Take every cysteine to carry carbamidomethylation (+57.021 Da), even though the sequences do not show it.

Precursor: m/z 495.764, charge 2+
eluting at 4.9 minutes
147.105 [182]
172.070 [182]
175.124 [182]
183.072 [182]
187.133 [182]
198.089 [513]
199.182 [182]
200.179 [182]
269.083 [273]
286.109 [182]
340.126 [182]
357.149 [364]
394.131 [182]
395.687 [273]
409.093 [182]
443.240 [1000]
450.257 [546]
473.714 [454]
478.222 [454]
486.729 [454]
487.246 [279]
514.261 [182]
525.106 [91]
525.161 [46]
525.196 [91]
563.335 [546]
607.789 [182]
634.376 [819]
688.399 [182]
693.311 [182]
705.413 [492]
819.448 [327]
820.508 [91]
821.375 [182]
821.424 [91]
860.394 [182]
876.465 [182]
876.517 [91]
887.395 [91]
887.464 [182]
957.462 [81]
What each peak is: y4 (450.257), y5 +I (563.335), y6 +A (634.376), y7 +A (705.413), y8 +N (819.448), y9 +G (876.465), b2 +NG (172.070), b3 +N (286.109), b4 +A (357.149), y7-NH3 (688.399), b3-NH3 (269.083), b4-NH3 (340.126), prec-NH3++ (487.246)
First choice: NGNAAITTTK (99%)
PTMs: none
Explained intensity: 42%
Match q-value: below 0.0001
Precursor neutral mass: 989.513 Da

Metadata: Sample details: organism: Schwanniomyces etchellsii; strain: CECT 11406; material: yeast cells. Protein cleavage by trypsin. Instrument: TripleTOF 6600+.